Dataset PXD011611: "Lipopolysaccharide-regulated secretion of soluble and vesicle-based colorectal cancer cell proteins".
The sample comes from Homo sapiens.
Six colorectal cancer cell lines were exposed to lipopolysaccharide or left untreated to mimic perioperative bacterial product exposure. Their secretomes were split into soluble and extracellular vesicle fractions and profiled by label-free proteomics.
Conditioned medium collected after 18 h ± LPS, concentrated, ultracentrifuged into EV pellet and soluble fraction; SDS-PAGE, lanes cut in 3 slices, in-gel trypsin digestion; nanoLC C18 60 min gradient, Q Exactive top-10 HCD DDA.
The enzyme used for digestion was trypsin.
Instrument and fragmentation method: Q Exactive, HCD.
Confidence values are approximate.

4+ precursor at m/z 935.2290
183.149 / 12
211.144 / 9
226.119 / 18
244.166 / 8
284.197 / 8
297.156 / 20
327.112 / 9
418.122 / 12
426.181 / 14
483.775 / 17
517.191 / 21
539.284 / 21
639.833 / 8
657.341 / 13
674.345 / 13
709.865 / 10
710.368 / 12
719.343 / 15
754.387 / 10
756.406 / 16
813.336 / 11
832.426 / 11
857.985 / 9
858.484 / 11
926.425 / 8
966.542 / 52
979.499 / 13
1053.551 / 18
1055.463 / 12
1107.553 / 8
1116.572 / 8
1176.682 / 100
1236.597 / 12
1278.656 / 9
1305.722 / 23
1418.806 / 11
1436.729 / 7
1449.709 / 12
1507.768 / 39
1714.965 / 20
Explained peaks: y10 (1176.682), y8 (966.542), b15 (1507.768), y11 (1305.722), int. PC[Carbamidomethyl]C[Carbamidomethyl]V (517.191), int. IVYY (539.284), int. PQA (297.156), y15 (1714.965), b9 (1053.551), int. PQ (226.119), y8^2 (483.775), y6 (756.406), y5 (657.341), y27^3 (979.499), b13-18^2 (674.345), int. PL-28 (183.149), int. PC[Carbamidomethyl]C[Carbamidomethyl] (418.122), b14-18^2 isotope (710.368), y15^2 isotope (858.484), y12 (1418.806), b15^2 (754.387), b14-18^2 (709.865), int. PL (211.144), y15^2 (857.985), b12 (1278.656), y19-17^2 (1107.553), b3 (284.197), b12^2 (639.833), b14 (1436.729)
Possible peptides:
- VLALYNQHNPGASAAPC[Carbamidomethyl]C[Carbamidomethyl]VPQALEPLPIVYYVGR [90%]
PTMs: carbamidomethylation on C17 and carbamidomethylation on C18 | Molecular formula: C169H261N45O47S2 | Monoisotopic mass: 3736.8858 Da | Matched intensity: 82% | Bond coverage: 13 of 33 | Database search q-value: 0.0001 | Order not shown by the fragments: V1-A3, L4-Q7, H8-N9, P10-A12, S13-A14, P16-V19, P20-A22, P25-L26, P27-I28, Y30-R34